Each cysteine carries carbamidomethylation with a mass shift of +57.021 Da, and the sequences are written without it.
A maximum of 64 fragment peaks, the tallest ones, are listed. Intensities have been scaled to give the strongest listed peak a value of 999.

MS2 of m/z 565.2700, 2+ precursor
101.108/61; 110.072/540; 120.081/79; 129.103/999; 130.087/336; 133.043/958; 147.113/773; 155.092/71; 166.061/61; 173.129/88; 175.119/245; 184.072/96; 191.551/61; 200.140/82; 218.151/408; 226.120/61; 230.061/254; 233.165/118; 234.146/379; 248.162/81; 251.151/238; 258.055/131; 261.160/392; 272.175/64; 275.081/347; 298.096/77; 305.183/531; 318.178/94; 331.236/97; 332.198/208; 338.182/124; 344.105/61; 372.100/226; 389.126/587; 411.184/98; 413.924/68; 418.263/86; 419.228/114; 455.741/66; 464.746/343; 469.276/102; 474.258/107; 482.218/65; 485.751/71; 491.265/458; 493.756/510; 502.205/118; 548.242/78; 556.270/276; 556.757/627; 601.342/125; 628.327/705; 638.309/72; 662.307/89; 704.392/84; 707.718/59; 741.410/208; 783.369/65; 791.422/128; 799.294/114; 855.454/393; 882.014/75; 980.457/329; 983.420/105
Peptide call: CNNIHCLAK
Confidence in the match: 99%
Monoisotopic mass: 1128.5168 Da | Precursor error: +7.6 ppm | Matched intensity: 60% | Species: Homo sapiens | Neutral mass: 1128.525 Da | Stretches of unproven order: C1-N2
Peak assignments: K immonium = 101.108, H immonium = 110.072, y1-H2O = 129.103, y1-NH3 = 130.087, a1 = 133.043, y1 = 147.113, y2-H2O = 200.140, y2 = 218.151, internal IH = 251.151, b2-NH3 = 258.055, b2 = 275.081, internal HC = 298.096, y3 = 331.236, b3-NH3 = 372.100, b3 = 389.126, internal IHC = 411.184, internal HCLA = 482.218, y4 = 491.265, b4 = 502.205, p-NH3++ = 556.757, y5 = 628.327, y6 = 741.410, b6 = 799.294, y7 = 855.454, b8 = 983.420

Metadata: Sample species: Homo sapiens. The sample: strain: HMEC; material: cell line. Tandem mass spectra were obtained by HCD.